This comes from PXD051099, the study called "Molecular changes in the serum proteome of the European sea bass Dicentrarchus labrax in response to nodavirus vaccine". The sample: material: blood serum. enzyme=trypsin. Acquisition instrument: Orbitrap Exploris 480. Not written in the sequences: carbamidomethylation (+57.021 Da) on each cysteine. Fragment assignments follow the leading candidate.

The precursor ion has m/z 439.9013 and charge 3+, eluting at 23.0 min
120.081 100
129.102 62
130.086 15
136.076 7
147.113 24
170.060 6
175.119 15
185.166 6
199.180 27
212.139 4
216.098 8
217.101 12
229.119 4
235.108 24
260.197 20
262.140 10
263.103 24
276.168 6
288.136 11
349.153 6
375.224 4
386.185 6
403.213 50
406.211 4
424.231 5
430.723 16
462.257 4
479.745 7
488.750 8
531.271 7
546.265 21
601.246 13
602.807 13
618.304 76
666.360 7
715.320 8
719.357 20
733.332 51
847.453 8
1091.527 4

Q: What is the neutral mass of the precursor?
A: 1316.682 Da, i.e. (m/z − 1.00728) × 3.

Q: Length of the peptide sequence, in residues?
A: 11 residues long.

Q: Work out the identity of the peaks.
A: 147.113 y1, 262.140 y2, 375.224 y3, 618.304 y5, 719.357 y6, 847.453 y7, 424.231 y7++, 488.750 y8++, 1091.527 y9, 546.265 y9++, 602.807 y10++, 129.102 y1-H2O, 130.086 y1-NH3, 479.745 y8-H2O++, 199.180 a2

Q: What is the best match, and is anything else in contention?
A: IIDEKTNELDK
Confidence: 99%

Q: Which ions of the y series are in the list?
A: y1, y2, y3, y5, y6, y7, y8, y9 and y10.

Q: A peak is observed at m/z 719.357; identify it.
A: The peak at m/z 719.357 is the ion y6, which here means the last 6 residues (TNELDK), charge 1+.

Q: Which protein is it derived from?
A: B30.2/SPRY domain-containing protein (si:ch211-14a17.10, A0A8P4GA14), residues 1053 to 1063.